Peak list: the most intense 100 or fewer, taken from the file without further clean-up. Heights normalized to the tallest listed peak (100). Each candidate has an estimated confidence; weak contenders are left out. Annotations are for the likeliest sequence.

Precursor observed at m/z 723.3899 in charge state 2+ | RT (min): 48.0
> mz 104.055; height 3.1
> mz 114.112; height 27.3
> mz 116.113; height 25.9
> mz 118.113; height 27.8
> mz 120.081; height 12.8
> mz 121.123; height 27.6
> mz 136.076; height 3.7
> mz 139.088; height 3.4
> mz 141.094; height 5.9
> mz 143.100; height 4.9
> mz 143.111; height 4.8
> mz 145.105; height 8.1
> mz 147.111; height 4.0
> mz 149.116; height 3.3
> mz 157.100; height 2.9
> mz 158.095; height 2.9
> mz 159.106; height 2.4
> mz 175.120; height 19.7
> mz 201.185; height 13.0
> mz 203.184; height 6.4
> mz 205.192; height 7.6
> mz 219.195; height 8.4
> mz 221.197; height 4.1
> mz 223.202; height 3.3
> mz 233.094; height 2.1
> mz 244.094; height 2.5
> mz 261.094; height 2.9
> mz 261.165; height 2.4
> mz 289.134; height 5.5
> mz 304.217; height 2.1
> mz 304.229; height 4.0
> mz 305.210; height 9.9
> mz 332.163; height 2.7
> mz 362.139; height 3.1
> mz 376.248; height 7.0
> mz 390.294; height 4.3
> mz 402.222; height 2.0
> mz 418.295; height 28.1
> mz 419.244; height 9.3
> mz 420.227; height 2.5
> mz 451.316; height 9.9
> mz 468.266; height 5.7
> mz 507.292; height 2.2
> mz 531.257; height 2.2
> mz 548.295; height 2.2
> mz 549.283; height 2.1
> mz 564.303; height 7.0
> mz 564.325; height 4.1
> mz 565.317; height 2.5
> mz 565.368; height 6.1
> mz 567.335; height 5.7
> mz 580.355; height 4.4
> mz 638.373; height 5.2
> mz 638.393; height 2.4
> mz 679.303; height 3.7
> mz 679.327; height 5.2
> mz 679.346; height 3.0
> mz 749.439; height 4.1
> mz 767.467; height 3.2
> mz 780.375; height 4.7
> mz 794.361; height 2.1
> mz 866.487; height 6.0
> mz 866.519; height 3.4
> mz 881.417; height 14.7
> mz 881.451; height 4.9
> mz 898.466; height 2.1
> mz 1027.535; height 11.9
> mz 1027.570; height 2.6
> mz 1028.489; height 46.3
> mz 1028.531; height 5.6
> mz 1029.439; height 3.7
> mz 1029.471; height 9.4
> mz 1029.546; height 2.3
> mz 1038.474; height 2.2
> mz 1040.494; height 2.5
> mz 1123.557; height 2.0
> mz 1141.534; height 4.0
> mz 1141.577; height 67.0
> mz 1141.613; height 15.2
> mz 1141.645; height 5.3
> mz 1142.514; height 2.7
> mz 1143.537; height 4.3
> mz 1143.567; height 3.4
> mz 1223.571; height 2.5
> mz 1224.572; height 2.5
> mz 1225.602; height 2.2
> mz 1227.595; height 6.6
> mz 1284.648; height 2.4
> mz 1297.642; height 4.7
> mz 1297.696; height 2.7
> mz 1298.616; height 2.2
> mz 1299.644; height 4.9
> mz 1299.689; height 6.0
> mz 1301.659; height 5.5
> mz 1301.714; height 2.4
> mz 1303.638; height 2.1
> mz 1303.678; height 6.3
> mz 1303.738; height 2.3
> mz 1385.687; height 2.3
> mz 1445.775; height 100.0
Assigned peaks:
- 175.120: y1
- 419.244: y3
- 548.295: y4
- 679.327: y5
- 780.375: y6
- 881.417: y7
- 1028.489: y8
- 418.295: b1
- 565.368: b2
- 767.467: b4
- 1027.535: b6
- 158.095: y1-NH3
- 289.134: y2-NH3
- 402.222: y3-NH3
- 531.257: y4-NH3
- 749.439: b4-H2O
- 390.294: a1
- 1445.775: precursor
- 362.139: int(TME)
- 104.055: immonium M
- 305.210: tag ion
- 114.112: reporter ion
- 116.113: reporter ion
- 118.113: reporter ion
- 121.123: reporter ion
- 1028.531: b6 isotope
Candidates, best first:
- (itraq8)-LFTTMELMR [99%]
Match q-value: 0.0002
Source protein: PCI domain-containing protein (PSMD12, A0ABI8A307)
Position in protein: 390-398
Taxon: Felis catus

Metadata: The sample comes from Felis catus. The sample: time: 7 days post-infection. The peptides come from proteins digested with trypsin. What were the spectra measured on? TripleTOF 5600.